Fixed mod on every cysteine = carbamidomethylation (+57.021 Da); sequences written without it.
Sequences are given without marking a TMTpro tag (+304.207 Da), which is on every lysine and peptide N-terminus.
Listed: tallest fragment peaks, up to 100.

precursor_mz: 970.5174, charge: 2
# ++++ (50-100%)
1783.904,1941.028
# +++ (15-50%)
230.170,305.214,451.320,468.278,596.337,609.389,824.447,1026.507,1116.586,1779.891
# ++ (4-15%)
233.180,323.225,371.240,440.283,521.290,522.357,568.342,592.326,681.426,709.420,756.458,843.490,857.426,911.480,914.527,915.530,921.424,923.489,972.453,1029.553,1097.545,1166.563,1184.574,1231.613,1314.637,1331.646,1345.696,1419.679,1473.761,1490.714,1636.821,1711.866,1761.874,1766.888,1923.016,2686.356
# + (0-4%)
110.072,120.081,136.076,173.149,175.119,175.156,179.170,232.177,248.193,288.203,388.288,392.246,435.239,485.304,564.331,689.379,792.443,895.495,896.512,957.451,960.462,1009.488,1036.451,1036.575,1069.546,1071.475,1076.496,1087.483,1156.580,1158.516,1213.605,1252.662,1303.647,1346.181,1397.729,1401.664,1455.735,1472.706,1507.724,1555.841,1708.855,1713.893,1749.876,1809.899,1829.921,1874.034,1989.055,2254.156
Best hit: YQIDSDASFSAK 99%
Modifications: only the fixed ones | Precursor error: +1.0 ppm | Share of listed intensity explained: 43% | Protein match: Non-selective voltage-gated ion channel VDAC1 (VDAC1, A0A9F2W7P8) | Protein's organism: Python bivittatus | Measured neutral mass: 1939.020 Da | Order taken from the database: none
Peaks accounted for: 120.081 imm(F); 136.076 imm(Y); 305.214 tag ion; 440.283 a1+; 451.320 y1+; 468.278 b1+; 522.357 y2+; 568.342 a2+; 596.337 b2+; 609.389 y3+; 681.426 a3+; 709.420 b3+; 756.458 y4+; 824.447 b4+; 843.490 y5+; 896.512 y6-H2O+; 911.480 b5+; 914.527 y6+; 1009.488 b6-NH3+; 1026.507 b6+; 1029.553 y7+; 1069.546 a7+; 1097.545 b7+; 1116.586 y8+; 1156.580 a8+; 1166.563 b8-H2O+; 1184.574 b8+; 1213.605 y9-H2O+; 1231.613 y9+; 1303.647 a9+; 1331.646 b9+; 1455.735 y11-NH3+

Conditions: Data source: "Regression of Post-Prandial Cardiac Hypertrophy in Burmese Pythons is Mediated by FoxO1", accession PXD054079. Sample: Python bivittatus. Conditions of this sample: material: heart ventricle tissue; mixed: pooled feeding timepoints (TMT multiplex). The digesting enzyme was trypsin. Source instrument: Q Exactive HF-X. Note that fragments of known charge are reported as if singly charged.